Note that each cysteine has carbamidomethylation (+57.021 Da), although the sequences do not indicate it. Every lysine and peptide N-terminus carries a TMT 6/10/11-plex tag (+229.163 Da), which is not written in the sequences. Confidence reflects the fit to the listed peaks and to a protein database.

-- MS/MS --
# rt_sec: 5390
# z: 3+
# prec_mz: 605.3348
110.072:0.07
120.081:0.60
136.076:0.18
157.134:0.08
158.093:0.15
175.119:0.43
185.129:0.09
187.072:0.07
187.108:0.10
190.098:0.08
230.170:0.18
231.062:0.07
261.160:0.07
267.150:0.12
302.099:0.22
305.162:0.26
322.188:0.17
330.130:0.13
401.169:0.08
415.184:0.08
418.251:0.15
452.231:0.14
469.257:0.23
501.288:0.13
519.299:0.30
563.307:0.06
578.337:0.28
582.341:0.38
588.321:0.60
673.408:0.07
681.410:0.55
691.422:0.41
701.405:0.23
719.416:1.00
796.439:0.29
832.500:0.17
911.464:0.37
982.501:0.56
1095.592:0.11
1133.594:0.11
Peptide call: TSTSIIADDVLFFR
ID confidence: firm
Chemical formula: C80[13C]4H133N18[15N]O25
Calculated mass: 1812.9825 Da
Precursor mass error: +0.1 ppm
Share of listed intensity explained: 90%
Cleavages seen: 11 of 13
From protein: Single-stranded DNA-binding protein, mitochondrial (mtSSB, P54622)
Position in protein: 129-142
Measured neutral mass: 1812.983 Da
Order not fixed by the main ion series: T1-S2, S4-I5
Interpreted peaks:
120.08 F immonium
157.13 int(IA-CO)
158.09 y1-NH3
175.12 y1
185.13 int(IA)
187.07 int(AD)
230.17 cleaved tag
231.06 int(DD)
261.16 int(LF)
302.10 int(ADD)
305.16 y2-NH3
322.19 y2
330.13 int(DDV)
401.17 int(ADDV)
415.18 int(IADD)
418.25 b2
452.23 y3-NH3
469.26 y3
501.29 b3-H2O
519.30 b3
582.34 y4
588.32 b4-H2O
681.41 y5
691.42 a5
701.41 b5-H2O
719.42 b5
796.44 y6
832.50 b6
911.46 y7
982.50 y8
1095.59 y9
1133.59 b9

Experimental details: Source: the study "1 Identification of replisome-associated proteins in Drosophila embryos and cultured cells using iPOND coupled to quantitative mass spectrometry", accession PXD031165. Source organism: Drosophila melanogaster. The enzyme used for digestion was trypsin. Fragmentation type: HCD.